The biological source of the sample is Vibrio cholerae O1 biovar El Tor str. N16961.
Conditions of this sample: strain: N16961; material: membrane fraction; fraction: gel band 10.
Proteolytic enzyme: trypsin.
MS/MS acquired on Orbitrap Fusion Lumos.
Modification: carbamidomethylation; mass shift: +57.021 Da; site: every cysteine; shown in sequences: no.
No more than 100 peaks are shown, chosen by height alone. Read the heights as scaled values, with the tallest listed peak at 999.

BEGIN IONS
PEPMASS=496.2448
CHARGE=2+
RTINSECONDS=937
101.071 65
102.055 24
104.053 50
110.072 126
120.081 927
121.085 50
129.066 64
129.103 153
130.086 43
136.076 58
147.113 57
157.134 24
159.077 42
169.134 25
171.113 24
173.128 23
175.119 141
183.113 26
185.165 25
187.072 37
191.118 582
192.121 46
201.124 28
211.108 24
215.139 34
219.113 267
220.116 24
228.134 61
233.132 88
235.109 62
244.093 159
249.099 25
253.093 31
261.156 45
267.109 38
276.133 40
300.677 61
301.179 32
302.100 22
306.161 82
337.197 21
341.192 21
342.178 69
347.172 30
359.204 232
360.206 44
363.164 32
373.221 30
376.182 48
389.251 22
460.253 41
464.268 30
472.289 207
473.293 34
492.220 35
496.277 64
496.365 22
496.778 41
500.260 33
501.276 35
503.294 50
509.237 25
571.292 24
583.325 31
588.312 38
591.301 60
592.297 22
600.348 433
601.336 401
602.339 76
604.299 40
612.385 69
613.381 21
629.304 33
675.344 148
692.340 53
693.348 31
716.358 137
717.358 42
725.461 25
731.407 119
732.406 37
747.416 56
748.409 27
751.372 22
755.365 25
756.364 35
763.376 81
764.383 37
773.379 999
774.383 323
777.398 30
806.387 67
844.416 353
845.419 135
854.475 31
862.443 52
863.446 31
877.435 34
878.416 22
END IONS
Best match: FAGDELPSR [99%]
PTMs: none
Elemental formula: C43H66N12O15
Cleavages seen: 7 of 8
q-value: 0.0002
Species: Vibrio cholerae
Neutral mass: 990.475 Da
Residues the ladder does not order: P7-S8
Peak labels:
101.071	internal AG-28
102.055	Imm-E
120.081	Imm-F
121.085	Imm-F isotope
129.066	internal AG
175.119	y(1)
191.118	a(2)
192.121	a(2) isotope
219.113	b(2)
220.116	b(2) isotope
228.134	y(4)-17(2+)
244.093	internal AGD
276.133	b(3)
302.100	internal GDE
341.192	y(3)-18
342.178	y(3)-17
359.204	y(3)
360.206	y(3) isotope
472.289	y(4)
473.293	y(4) isotope
583.325	y(5)-18
601.336	y(5)
602.339	y(5) isotope
716.358	y(6)
717.358	y(6) isotope
755.365	y(7)-18
773.379	y(7)
774.383	y(7) isotope
844.416	y(8)
845.419	y(8) isotope